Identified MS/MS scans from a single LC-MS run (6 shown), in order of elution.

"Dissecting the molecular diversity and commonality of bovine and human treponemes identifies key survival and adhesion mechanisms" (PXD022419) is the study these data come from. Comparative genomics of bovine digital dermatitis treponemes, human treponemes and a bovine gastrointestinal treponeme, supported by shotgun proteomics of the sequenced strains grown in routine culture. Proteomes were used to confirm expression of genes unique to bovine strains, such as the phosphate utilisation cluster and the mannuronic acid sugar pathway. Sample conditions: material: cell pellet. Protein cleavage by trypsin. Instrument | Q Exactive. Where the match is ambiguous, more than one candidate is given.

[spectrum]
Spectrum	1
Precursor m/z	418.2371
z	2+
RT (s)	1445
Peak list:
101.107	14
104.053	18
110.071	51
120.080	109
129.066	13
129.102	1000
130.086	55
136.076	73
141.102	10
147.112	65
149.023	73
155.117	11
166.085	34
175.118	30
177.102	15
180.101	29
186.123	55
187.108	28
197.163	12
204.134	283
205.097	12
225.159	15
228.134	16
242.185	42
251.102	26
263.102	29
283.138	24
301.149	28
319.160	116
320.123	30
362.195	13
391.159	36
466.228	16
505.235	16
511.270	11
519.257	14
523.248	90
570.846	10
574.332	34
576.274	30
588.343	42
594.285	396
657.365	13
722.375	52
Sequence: LKAGFDGK (99%)
Protein match: Major surface protein (HMPREF9195_00983, A0AA87NTL4); Observed mass: 834.460 Da; Residues whose order the peaks leave open: none
Peak labels: 101.107 K immonium, 120.080 F immonium, 129.066 internal-AG, 129.102 y1-H2O+, 130.086 y1-NH3+, 147.112 y1+, 177.102 internal-GF-CO, 186.123 y2-H2O+, 187.108 y2-NH3+, 204.134 y2+, 205.097 internal-GF, 225.159 b2-NH3+, 242.185 b2+, 263.102 internal-FD, 301.149 y3-H2O+, 319.160 y3+, 320.123 internal-GFD, 391.159 internal-AGFD, 466.228 y4+, 505.235 y5-H2O+, 523.248 y5+, 576.274 y6-H2O+, 594.285 y6+, 722.375 y7+

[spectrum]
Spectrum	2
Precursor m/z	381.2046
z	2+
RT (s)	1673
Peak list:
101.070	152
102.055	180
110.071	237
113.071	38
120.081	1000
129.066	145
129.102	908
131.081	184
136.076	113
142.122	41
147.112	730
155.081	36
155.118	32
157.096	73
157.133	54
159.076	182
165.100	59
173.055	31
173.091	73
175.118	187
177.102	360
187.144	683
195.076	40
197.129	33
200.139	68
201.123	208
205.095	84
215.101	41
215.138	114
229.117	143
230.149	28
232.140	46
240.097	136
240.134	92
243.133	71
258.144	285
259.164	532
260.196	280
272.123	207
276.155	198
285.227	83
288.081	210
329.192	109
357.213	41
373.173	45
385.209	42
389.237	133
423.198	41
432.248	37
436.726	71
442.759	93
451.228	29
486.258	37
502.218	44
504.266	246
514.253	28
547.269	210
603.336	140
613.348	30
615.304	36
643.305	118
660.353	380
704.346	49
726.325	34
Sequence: TGVDLEK (99%)
Protein match: PpiC domain-containing protein (HMPREF9195_00652, A0AA87NS34); Observed mass: 760.395 Da; Residues whose order the peaks leave open: none
Peak labels: 102.055 E immonium, 129.102 y1-H2O+, 131.081 a2+, 147.112 y1+, 159.076 b2+, 230.149 a3+, 240.134 b3-H2O+, 258.144 b3+, 272.123 internal-GVD, 276.155 y2+, 373.173 b4+, 385.209 internal-GVDL, 389.237 y3+, 486.258 b5+, 504.266 y4+, 603.336 y5+, 615.304 b6+, 660.353 y6+

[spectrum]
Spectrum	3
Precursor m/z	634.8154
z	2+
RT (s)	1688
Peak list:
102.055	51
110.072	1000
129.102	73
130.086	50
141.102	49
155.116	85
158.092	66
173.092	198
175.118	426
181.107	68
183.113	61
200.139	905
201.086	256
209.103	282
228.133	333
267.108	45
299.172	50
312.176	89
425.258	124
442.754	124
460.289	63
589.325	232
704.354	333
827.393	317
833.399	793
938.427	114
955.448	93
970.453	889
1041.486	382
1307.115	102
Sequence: NIAHEDEITAR (99%)
Protein match: Tetratricopeptide repeat protein (HMPREF9195_01584, A0AA87NQ19); Observed mass: 1267.616 Da; Residues whose order the peaks leave open: N1-I2, I8-A10
Peak labels: 102.055 E immonium, 110.072 H immonium, 158.092 y1-NH3+, 173.092 internal-TA, 175.118 y1+, 181.107 internal-AH-CO, 200.139 a2+, 209.103 internal-AH, 228.133 b2+, 267.108 internal-HE, 299.172 b3+, 460.289 y4+, 589.325 y5+, 704.354 y6+, 833.399 y7+, 970.453 y8+, 1041.486 y9+

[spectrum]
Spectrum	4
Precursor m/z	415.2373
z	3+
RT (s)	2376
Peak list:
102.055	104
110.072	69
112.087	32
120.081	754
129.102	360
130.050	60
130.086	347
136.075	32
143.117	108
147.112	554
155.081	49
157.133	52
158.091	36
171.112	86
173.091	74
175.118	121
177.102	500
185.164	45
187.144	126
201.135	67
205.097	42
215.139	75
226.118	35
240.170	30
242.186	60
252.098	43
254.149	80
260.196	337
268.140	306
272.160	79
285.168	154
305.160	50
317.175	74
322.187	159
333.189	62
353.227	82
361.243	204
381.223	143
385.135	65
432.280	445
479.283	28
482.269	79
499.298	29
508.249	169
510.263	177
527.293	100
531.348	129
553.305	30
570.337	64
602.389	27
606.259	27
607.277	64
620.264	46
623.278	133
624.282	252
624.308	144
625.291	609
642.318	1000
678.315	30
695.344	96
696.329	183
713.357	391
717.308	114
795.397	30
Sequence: QRIEDAVATLK (99%)
Protein match: Chaperone protein DnaK (dnaK, A0AA87TFF2); Observed mass: 1242.690 Da; Residues whose order the peaks leave open: Q1-R2, I3-E4
Peak labels: 102.055 E immonium, 112.087 R-NH3 immonium, 129.102 y1-H2O+, 130.086 y1-NH3+, 143.117 internal-AV-CO, 147.112 y1+, 155.081 internal-AT-H2O, 171.112 internal-AV, 173.091 internal-AT, 187.144 internal-TL-CO, 215.139 internal-TL, 242.186 y2-H2O+, 254.149 internal-VAT-H2O, 260.196 y2+, 268.140 b2-NH3+, 272.160 internal-VAT, 285.168 b2+, 361.243 y3+, 381.223 b3-NH3+, 432.280 y4+, 499.298 a4+, 510.263 b4-NH3+, 527.293 b4+, 531.348 y5+, 602.389 y6+, 624.308 b5-H2O+, 625.291 b5-NH3+, 642.318 b5+, 695.344 b6-H2O+, 696.329 b6-NH3+, 713.357 b6+, 795.397 b7-NH3+

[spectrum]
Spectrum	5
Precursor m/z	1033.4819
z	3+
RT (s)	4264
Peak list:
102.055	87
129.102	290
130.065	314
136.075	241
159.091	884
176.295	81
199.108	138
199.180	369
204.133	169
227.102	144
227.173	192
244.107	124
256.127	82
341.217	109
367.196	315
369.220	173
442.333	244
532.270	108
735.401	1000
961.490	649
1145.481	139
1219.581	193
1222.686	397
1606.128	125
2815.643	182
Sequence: LLDDDPTVEM(ox)YSAAWGVGSNPEPTGLYGK (90%)
Protein match: Solute-binding protein family 5 domain-containing protein (HMPREF9195_01701, A0AA87NNS8); Observed mass: 3097.424 Da; Residues whose order the peaks leave open: D3-M10, Y11-V17, G18-N20, P21-E22, P23-L26, G28-K29
Peak labels: 102.055 E immonium, 129.102 y1-H2O+, 136.075 Y immonium, 159.091 W immonium, 199.108 internal-PT, 199.180 a2+, 204.133 y2+, 227.102 internal-PE, 227.173 b2+, 244.107 internal-WG, 256.127 internal-PTG, 367.196 y3+, 532.270 internal-PTGLY, 735.401 y7+, 961.490 y9+, 1145.481 b10+, 1219.581 y12+

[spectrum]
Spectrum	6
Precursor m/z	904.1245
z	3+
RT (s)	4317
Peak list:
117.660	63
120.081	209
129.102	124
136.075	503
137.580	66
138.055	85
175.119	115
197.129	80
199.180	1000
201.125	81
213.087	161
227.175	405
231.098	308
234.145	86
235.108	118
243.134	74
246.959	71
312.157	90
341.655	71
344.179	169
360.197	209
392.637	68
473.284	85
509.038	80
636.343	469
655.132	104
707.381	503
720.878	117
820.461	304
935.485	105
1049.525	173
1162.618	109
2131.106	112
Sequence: LITELFDEQDKTDINDLAYIANR (90%)
Protein match: 5-methylcytosine-specific restriction enzyme subunit McrC (HMPREF9195_00778, A0AA87NSQ7); Observed mass: 2709.352 Da; Residues whose order the peaks leave open: T3-D13, A21-N22
Peak labels: 120.081 F immonium, 136.075 Y immonium, 175.119 y1+, 199.180 a2+, 213.087 internal-TE-H2O, 227.175 b2+, 231.098 internal-TE, 235.108 internal-AY, 243.134 internal-EL, 344.179 internal-ITE, 360.197 y3+, 473.284 y4+, 636.343 y5+, 707.381 y6+, 820.461 y7+, 935.485 y8+, 1049.525 y9+, 1162.618 y10+